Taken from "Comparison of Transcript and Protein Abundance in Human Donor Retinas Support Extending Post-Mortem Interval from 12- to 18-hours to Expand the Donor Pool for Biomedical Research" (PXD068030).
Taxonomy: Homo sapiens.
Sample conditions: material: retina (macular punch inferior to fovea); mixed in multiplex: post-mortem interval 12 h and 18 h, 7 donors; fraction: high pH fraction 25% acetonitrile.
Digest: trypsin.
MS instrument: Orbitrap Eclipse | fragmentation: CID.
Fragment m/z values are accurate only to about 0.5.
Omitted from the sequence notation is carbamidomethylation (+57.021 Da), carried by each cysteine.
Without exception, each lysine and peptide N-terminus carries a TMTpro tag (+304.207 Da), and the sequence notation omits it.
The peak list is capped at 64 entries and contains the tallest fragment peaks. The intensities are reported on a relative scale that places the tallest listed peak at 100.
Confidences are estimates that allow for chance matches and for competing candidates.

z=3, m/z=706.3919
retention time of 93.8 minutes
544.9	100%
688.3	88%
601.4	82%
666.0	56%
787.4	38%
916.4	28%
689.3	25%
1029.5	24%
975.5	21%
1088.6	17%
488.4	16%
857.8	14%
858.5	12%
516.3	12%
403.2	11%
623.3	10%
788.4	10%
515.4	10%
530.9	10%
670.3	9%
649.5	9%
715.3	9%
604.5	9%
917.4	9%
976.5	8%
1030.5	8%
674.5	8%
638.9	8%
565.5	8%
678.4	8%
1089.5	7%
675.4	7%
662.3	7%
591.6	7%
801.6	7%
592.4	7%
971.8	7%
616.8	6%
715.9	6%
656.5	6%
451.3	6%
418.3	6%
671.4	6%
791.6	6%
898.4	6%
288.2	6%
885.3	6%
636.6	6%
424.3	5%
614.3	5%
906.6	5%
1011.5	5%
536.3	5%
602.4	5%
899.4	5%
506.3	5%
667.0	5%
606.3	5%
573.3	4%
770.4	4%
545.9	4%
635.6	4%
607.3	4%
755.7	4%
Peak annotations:
b7^2+: 544.9
y6: 688.3
b8^2+: 601.4
b9^2+: 666.0
y7: 787.4
y8: 916.4
y6 isotope: 689.3
y9: 1029.5
b6: 975.5
b7: 1088.6
b6^2+: 488.4
b13^2+: 857.8
y4: 516.3
y3: 403.2
y7 isotope: 788.4
y9^2+: 515.4
y6-H2O: 670.3
b10^2+: 715.3
b2: 604.5
y8 isotope: 917.4
b6 isotope: 976.5
y9 isotope: 1030.5
b7 isotope: 1089.5
b12^2+: 801.6
b1: 418.3
y8-H2O: 898.4
y2: 288.2
y9-H2O: 1011.5
y5: 573.3
Sequences that fit: {"LWAGDQILEVN(+0.98)GIDLR": 0.98}
Formula: C89[13C]7H154N22[15N]2O29; Error: +2.3 ppm; Intensity explained: 74%; Observed mass: 2116.154 Da; Stretches of unproven order: A3-Q6, L15-R16